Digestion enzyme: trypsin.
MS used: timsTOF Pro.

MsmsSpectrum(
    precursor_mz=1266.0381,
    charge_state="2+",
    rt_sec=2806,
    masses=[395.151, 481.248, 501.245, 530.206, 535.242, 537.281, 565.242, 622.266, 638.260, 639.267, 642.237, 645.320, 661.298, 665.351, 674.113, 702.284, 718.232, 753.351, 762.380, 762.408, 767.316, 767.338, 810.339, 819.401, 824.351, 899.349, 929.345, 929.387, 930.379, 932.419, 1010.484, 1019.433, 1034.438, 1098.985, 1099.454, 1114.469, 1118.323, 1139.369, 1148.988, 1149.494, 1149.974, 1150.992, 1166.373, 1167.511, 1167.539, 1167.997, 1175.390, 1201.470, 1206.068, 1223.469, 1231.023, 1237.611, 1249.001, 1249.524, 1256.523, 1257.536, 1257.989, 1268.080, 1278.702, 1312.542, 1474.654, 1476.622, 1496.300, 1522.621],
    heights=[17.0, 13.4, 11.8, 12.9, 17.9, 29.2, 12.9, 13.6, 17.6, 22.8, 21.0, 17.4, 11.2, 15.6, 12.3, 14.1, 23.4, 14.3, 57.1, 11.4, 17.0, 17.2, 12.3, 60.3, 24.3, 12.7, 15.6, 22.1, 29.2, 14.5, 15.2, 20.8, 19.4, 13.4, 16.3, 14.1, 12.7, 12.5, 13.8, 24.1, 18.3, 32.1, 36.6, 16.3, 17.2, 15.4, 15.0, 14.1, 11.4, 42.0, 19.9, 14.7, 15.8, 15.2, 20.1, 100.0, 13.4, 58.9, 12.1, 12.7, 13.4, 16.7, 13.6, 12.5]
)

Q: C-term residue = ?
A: Arginine [R].

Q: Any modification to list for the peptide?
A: Yes, report propionamide on C5 and propionamide on C14.

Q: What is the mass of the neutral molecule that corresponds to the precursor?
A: Computed: 2530.062 Da. Method: (m/z − 1.00728) × 2.

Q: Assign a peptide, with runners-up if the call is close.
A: FSTQC(pam)QYQGSYSSC(pam)GPQFQSR
Chance of being right: 99%

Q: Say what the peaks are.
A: y4 (537.281), y6 +PQ (762.380), y7 +G (819.401), y10 +SSC(pam) (1167.511), y13 +GSY (1474.654), y17^2 (1034.438), y19^2 +TQ (1148.988), b5 (638.260), b7 +QY (929.387), b9 +QG (1114.469), b10 +S (1201.470), y10-18 (1149.494), precursor-17^2 (1257.536), int(PQFQ) (501.245)

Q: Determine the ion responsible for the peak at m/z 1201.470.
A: m/z 1201.470 is due to b10, that is, the first 10 residues (FSTQCQYQGS), charge 1+.

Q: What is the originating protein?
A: Keratinocyte proline-rich protein (KPRP, Q5T749), residues 178 to 198.

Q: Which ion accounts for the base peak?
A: The ion precursor-17^2 gives the peak at m/z 1257.536; it corresponds to the whole peptide after loss of ammonia.

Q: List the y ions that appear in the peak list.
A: y4, y6, y7, y10, y13, y17 and y19.